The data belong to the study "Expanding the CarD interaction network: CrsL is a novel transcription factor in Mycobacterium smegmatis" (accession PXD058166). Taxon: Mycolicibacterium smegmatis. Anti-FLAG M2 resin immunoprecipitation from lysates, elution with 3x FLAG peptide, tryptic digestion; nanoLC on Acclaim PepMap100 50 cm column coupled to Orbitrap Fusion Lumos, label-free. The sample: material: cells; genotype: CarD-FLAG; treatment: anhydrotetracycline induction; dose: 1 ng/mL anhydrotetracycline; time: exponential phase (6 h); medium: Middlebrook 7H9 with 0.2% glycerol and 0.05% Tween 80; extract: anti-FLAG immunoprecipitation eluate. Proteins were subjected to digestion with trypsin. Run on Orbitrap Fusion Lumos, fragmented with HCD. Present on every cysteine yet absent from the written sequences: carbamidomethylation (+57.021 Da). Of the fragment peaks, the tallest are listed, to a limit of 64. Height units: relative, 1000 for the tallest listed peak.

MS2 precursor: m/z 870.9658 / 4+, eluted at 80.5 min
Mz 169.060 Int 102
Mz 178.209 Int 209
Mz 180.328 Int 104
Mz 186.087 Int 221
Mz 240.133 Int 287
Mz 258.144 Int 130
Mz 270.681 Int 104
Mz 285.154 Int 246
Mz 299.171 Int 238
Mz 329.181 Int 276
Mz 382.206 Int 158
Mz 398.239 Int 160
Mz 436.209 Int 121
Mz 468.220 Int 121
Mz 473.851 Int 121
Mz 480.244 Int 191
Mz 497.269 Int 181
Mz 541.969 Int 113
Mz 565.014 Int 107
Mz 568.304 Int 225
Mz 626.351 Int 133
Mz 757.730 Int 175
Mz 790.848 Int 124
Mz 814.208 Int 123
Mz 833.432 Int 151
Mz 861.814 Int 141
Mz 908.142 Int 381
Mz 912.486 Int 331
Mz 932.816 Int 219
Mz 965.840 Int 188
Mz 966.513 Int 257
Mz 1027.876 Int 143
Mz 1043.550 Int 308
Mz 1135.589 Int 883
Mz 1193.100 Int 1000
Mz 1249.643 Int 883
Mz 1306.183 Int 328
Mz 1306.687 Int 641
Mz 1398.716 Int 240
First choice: GSIAASVVGQLLDGGATVIATTSRLDDDRLAFYK (0.90)
Modified residues: none; Chemical formula: C152H250N42O51; Monoisotopic mass: 3479.8260 Da; Bonds covered: 10 of 33; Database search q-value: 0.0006; Species: Mycolicibacterium smegmatis; Precursor neutral mass: 3479.834 Da; Residues whose order the peaks leave open: G1-I3, S6-V7, G9-Q10, G14-D27, D28-K34
Peaks accounted for:
Mz 169.060 Int 102 [?]
Mz 178.209 Int 209 [?]
Mz 180.328 Int 104 [?]
Mz 186.087 Int 221 [internal GQ]
Mz 240.133 Int 287 [b3-H2O]
Mz 258.144 Int 130 [b3]
Mz 270.681 Int 104 [?]
Mz 285.154 Int 246 [internal VGQ]
Mz 299.171 Int 238 [internal GQL]
Mz 329.181 Int 276 [b4]
Mz 382.206 Int 158 [b5-H2O]
Mz 398.239 Int 160 [internal VGQL]
Mz 436.209 Int 121 [?]
Mz 468.220 Int 121 [?]
Mz 473.851 Int 121 [?]
Mz 480.244 Int 191 [?]
Mz 497.269 Int 181 [?]
Mz 541.969 Int 113 [?]
Mz 565.014 Int 107 [?]
Mz 568.304 Int 225 [b7-H2O]
Mz 626.351 Int 133 [?]
Mz 757.730 Int 175 [?]
Mz 790.848 Int 124 [?]
Mz 814.208 Int 123 [?]
Mz 833.432 Int 151 [y23+++]
Mz 861.814 Int 141 [?]
Mz 908.142 Int 381 [?]
Mz 912.486 Int 331 [y7]
Mz 932.816 Int 219 [y26+++]
Mz 965.840 Int 188 [y27+++]
Mz 966.513 Int 257 [b11-NH3]
Mz 1027.876 Int 143 [y29+++]
Mz 1043.550 Int 308 [?]
Mz 1135.589 Int 883 [y21++]
Mz 1193.100 Int 1000 [y22++]
Mz 1249.643 Int 883 [y23++]
Mz 1306.183 Int 328 [y24++]
Mz 1306.687 Int 641 [y24++ M+1]
Mz 1398.716 Int 240 [y26++]